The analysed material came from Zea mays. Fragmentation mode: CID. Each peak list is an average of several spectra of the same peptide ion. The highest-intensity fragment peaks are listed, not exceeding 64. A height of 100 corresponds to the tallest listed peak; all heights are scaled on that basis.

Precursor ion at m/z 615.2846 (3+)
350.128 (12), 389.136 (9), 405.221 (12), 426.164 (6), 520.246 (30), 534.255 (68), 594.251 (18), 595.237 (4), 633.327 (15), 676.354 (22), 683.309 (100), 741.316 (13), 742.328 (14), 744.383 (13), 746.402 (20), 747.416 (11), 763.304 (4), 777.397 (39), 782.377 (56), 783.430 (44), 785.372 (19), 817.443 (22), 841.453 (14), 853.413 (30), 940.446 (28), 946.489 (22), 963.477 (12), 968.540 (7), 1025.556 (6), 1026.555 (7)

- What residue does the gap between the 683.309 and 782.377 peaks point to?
  gap=99.068; residue=valine (V); residue mass=99.068

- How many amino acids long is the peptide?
  15 residues long.

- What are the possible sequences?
  IMYADFYSAVYDMVR
Probability: 99%

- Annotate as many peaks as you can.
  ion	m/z
y3 +MVR	405.221
y4 +D	520.246
y5 +Y	683.309
y6 +V	782.377
y7 +A	853.413
y8 +S	940.446
b5	594.251
b6 +F	741.316
int(YAD)	350.128
int(DFY)	426.164

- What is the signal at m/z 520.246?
  The peak at m/z 520.246 is assigned to y4, which represents the last 4 residues (DMVR), charge 1+.

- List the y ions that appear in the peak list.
  y3, y4, y5, y6, y7 and y8.

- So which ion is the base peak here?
  The signal at m/z 683.309 corresponds to y5, namely the last 5 residues (YDMVR), charge 1+.

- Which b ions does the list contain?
  b5 and b6.